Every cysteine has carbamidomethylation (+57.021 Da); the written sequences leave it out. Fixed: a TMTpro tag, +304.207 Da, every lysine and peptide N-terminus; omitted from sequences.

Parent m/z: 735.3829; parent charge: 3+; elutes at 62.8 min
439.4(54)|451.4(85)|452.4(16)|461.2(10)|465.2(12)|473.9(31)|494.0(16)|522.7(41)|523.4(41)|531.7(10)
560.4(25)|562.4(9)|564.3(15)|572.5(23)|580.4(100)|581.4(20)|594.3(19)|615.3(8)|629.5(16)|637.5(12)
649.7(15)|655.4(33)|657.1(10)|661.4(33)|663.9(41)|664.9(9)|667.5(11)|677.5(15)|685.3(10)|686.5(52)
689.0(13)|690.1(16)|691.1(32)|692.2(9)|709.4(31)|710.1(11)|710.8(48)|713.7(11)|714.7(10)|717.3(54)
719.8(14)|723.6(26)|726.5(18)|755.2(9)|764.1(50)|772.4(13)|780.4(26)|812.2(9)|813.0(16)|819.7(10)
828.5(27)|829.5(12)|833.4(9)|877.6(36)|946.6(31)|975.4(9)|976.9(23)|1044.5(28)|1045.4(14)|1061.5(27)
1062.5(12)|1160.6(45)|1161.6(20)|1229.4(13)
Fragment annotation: 451.4 = y(1) +K, 709.4 = y(3) +EE, 780.4 = y(4) +A, 877.6 = y(5) +P, 439.4 = y(5)++, 1044.5 = y(6) +S[Phospho], 572.5 = y(7)++ +V, 686.5 = y(9)++ +LD, 461.2 = b(2) +GV, 560.4 = b(3) +V, 661.4 = b(4) +T, 663.9 = b(10)++, 946.6 = y(6)-H3PO4, 637.5 = y(9)-H3PO4++, 580.4 = y(2) or b(9)++, 452.4 = y(1) isotope, 1045.4 = y(6) isotope
Likeliest peptide: GVVTNGLDVS[Phospho]PAEEK at M+1, probability 90%
Molecular formula: C80[13C]14H158N19[15N]4O34P
Bond coverage: 10 of 14
Neutral mass: 2203.127 Da (M+1 peak)

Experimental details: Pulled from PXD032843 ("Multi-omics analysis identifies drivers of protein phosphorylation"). Sample from Mus musculus. The study asks which genetic factors drive protein phosphorylation across genetically diverse mice. Heart, kidney and liver from one male and one female mouse of each of 58 Collaborative Cross strains were profiled for proteins, phosphopeptides and transcripts. Phosphorylation QTL were mapped and mediation analysis identified kinases and other regulators. Each run is a TMT multiplex of many mice. Recorded for this sample: strain: Collaborative Cross strains (mixed in multiplex); material: kidney; treatment: fasted 6 hours; extract: Fe-NTA phosphopeptide enrichment; multiplexed samples: male and female mice of 58 Collaborative Cross strains plus pooled reference. Digest: trypsin. Fragmented using CID. Fragments were measured at unit resolution, so match them within 0.5 m/z.